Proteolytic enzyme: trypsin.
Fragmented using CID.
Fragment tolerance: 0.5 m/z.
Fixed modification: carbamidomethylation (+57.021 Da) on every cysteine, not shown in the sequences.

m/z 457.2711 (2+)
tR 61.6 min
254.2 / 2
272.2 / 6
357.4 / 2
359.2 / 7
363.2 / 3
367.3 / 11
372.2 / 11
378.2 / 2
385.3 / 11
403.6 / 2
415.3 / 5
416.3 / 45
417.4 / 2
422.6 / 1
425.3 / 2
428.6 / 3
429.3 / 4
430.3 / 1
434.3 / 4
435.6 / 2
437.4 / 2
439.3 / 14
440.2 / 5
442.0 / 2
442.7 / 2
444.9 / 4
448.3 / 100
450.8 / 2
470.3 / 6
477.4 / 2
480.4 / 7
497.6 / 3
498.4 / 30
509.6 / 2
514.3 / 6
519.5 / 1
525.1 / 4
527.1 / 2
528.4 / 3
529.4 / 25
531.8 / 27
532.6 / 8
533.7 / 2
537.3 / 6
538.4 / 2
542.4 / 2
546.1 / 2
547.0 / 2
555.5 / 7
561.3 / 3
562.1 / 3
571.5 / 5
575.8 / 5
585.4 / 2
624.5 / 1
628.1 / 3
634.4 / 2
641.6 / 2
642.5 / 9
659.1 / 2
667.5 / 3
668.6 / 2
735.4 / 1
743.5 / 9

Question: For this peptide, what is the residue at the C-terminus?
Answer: Arginine (R)

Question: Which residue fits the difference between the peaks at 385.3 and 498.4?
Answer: The gap amounts to 113.1; the matching residue is leucine or isoleucine (L/I) at residue mass 113.1.

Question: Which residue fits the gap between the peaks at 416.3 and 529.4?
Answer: The match is leucine or isoleucine (L/I): gap 113.1, residue mass 113.1.

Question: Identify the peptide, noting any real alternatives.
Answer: GLTLIGSSR(+10) (very strong, 99%)

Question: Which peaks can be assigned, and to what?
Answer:
448.3,precursor-H2O++
416.3,y4
498.4,b5
529.4,y5
367.3,b4-H2O
385.3,b4
372.2,y7++
743.5,y7
642.5,y6 or b7
555.5,b6
359.2,y3
480.4,b5-H2O
537.3,b6-H2O
538.4,b6-H2O iso1
417.4,y4 iso1

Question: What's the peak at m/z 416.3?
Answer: m/z 416.3: y4, the last 4 residues (GSSR), charge 1+.

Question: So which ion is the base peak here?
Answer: Identity of m/z 448.3: precursor-H2O++ - the whole peptide after loss of water.

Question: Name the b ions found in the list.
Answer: b4, b5 and b6.